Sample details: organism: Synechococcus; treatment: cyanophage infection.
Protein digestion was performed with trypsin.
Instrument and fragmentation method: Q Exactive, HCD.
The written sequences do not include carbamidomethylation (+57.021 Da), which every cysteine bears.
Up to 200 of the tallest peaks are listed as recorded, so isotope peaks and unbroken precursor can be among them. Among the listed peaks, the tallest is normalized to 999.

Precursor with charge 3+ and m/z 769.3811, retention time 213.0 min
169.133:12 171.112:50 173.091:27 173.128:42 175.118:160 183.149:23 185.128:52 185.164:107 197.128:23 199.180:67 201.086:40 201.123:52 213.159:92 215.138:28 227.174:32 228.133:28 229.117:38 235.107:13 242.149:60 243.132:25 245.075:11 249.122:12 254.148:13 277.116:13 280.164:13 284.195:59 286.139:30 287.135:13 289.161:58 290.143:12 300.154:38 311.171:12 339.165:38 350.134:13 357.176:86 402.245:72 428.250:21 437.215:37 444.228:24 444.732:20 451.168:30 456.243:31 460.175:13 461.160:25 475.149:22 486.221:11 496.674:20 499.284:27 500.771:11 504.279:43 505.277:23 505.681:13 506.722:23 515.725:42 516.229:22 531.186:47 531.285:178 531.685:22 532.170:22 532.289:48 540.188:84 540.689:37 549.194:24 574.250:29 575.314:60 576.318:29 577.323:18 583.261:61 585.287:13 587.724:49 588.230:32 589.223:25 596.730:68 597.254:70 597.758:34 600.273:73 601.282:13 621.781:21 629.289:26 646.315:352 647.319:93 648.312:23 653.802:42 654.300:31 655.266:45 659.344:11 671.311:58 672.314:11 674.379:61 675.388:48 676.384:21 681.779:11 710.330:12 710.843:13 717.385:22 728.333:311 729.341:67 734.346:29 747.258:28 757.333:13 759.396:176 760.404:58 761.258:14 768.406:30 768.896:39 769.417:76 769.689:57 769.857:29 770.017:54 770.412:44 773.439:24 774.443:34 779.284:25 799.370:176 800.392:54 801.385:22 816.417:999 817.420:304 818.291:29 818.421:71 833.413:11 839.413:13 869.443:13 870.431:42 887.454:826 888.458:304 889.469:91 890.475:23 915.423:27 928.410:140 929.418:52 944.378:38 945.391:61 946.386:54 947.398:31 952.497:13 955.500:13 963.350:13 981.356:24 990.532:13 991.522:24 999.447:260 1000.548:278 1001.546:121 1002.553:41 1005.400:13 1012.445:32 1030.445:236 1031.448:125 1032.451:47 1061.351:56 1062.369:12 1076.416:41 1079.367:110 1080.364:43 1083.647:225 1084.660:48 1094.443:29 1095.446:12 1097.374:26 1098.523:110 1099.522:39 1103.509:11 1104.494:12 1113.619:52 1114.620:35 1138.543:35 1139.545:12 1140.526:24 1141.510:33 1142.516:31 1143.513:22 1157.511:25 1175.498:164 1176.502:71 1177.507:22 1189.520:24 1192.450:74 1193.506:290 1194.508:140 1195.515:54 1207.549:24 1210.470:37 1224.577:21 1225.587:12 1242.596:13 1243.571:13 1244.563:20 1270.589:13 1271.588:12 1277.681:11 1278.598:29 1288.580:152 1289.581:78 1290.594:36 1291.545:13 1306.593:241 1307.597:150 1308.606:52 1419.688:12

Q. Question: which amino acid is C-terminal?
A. R, arginine.

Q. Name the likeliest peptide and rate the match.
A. LVAGGTGPM[Oxidation]DDYLIAGLDEINR 0.95 or LVAGGTGP[Oxidation]MDDYLIAGLDEINR 0.05
Same sequence; the site is what is uncertain.

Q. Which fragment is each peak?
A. int VA = 171.112 | y1+ = 175.118 | int IA = 185.128 | a2+ = 185.164 | int LI-CO = 199.180 | int LD-CO = 201.123 | b2+ = 213.159 | int EI-CO = 215.138 | int LI = 227.174 | int IN = 228.133 | int LD = 229.117 | int IAG = 242.149 | int EI = 243.132 | int DE = 245.075 | b3+ = 284.195 | int GLD = 286.139 | int AGGT = 287.135 | y2+ = 289.161 | int EIN-H2O = 339.165 | int EIN = 357.176 | y3+ = 402.245 | y8++ = 444.228 | y8++ isotope = 444.732 | int PM[Oxidation]DD = 475.149 | b6+ = 499.284 | y9++ = 500.771 | y4+ = 531.285 | y4+ isotope = 532.289 | y5-NH3+ = 629.289 | y5+ = 646.315 | y5+ isotope = 647.319 | y6+ = 759.396 | y6+ isotope = 760.404 | b9+ = 800.392 | y7+ = 816.417 | y7+ isotope = 817.420 | y7+ 2nd isotope = 818.421 | y8-H2O+ = 869.443 | y8-NH3+ = 870.431 | y8+ = 887.454 | y8+ isotope = 888.458 | b10+ = 915.423 | y9+ = 1000.548 | y9+ isotope = 1001.546 | y9+ 2nd isotope = 1002.553 | b11-H2O+ = 1012.445 | b11+ = 1030.445 | b11+ isotope = 1031.448 | b11+ 2nd isotope = 1032.451 | y10+ = 1113.619 | y10+ isotope = 1114.620 | b12-H2O+ = 1175.498 | b12-H2O+ isotope = 1176.502 | b12-H2O+ 2nd isotope = 1177.507 | b12+ = 1193.506 | b12+ isotope = 1194.508 | b12+ 2nd isotope = 1195.515 | b13-CH4SO+ = 1242.596 | a13+ = 1278.598 | b13-H2O+ = 1288.580 | b13-H2O+ isotope = 1289.581 | b13-H2O+ 2nd isotope = 1290.594 | b13+ = 1306.593 | b13+ isotope = 1307.597 | b13+ 2nd isotope = 1308.606 | b14+ = 1419.688

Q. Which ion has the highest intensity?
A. The ion y7+ accounts for m/z 816.417: the last 7 residues (GLDEINR), charge 1+.

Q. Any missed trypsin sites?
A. No missed sites.

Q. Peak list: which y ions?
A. y1, y2, y3, y4, y5, y6, y7, y8, y9 and y10.

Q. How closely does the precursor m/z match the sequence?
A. We calculate m/z 769.3826, so the error is -2.0 ppm.